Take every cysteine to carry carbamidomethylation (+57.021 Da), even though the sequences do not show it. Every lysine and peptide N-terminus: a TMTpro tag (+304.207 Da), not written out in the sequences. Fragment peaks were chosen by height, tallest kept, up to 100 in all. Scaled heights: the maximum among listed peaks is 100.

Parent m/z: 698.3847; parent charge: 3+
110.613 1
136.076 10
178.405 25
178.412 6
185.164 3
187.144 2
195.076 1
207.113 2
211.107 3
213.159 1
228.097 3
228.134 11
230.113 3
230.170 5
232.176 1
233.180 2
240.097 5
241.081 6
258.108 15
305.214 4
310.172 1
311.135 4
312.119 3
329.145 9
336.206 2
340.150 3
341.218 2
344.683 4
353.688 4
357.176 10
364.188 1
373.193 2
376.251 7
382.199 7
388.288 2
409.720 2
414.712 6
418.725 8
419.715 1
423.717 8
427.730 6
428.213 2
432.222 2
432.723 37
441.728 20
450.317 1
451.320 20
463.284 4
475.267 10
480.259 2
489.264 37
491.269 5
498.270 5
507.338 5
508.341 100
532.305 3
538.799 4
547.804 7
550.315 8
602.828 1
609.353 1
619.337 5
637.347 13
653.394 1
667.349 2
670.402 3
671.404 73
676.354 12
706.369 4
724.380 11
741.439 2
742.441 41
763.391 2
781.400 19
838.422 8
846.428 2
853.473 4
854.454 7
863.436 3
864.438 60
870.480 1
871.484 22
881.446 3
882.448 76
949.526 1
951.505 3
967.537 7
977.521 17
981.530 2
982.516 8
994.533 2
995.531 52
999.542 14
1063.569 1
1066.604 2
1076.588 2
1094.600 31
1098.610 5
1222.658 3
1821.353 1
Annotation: 136.076 = immonium Y, 185.164 = internal-IV-CO, 213.159 = internal-IV, 228.134 = internal-VQ, 230.113 = internal-QE-CO, 240.097 = internal-QE-H2O, 258.108 = internal-QE, 305.214 = whole tag, 311.135 = internal-QEA-H2O, 329.145 = internal-QEA, 336.206 = y3++, 341.218 = internal-IVQ, 357.176 = internal-VQE, 376.251 = b1, 427.730 = y5-NH3++, 428.213 = internal-VQEA, 451.320 = y1, 463.284 = b2, 491.269 = y6-H2O++, 508.341 = y2, 532.305 = b3-H2O, 550.315 = b3, 609.353 = a4, 619.337 = b4-H2O, 637.347 = b4, 653.394 = y3-H2O, 671.404 = y3, 706.369 = b5-H2O, 724.380 = b5, 742.441 = y4, 763.391 = b6-H2O, 781.400 = b6, 853.473 = y5-H2O, 854.454 = y5-NH3, 864.438 = b7-H2O, 871.484 = y5, 882.448 = b7, 967.537 = a8, 977.521 = b8-H2O, 981.530 = y6-H2O, 982.516 = y6-NH3, 995.531 = b8, 999.542 = y6, 1066.604 = a9, 1076.588 = b9-H2O, 1094.600 = b9, 1098.610 = y7, 1222.658 = b10
ID: ASSSSGTIVQEAYGK - 99%
Mods: only the fixed ones
Chemical formula: C78[13C]14H151N19[15N]4O31
Monoisotopic mass: 2092.1297 Da
Error: +1.2 ppm
Share of listed intensity explained: 71%
Bonds covered: 14 of 14
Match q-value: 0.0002
From protein: Nesprin-2 (SYNE2, Q8WXH0)
Position in protein: 4155-4169
Precursor neutral mass: 2092.132 Da
Order not fixed by the main ion series: none

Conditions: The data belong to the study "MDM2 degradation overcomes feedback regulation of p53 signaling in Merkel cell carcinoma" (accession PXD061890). Species of origin: Homo sapiens. Protease: trypsin. Instrument: Orbitrap Fusion Lumos; fragmentation: HCD.